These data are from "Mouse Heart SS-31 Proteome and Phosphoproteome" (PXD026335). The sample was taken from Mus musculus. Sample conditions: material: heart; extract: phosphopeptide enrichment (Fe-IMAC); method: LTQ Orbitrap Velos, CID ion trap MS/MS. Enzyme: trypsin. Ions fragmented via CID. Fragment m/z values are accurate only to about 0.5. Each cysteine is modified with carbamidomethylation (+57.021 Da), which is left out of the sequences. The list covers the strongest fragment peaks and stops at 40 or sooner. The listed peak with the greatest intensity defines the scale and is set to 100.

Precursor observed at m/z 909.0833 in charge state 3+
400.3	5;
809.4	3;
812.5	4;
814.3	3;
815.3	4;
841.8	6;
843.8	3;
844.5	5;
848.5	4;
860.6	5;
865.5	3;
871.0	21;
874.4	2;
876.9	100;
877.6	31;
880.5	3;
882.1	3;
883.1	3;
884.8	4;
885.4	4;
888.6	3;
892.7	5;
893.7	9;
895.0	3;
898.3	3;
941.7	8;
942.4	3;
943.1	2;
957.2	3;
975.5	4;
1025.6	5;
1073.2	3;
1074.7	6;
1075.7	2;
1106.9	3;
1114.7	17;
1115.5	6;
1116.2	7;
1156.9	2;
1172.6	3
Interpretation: SPTEYHEPVYANPFCRPVT[Phospho]PQR
Estimated probability: 90%
Monoisotopic mass: 2724.2156 Da | Error: +4.6 ppm | Intensity explained: 44% | Cleavages seen: 4 of 21 | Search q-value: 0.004 | Source protein: Palmdelphin (Palmd, Q9JHU2) | Residues: 252-273 | Protein's organism: Mus musculus | Order not fixed by the main ion series: S1-Y5, H6-E7, P8-V18, P20-R22
Peak identities: 876.9 -> precursor-H3PO4+++, 1114.7 -> b19-H3PO4++, 1074.7 -> y17++, 400.3 -> y3, 844.5 -> b7, 957.2 -> y16-H3PO4++, 1073.2 -> b18++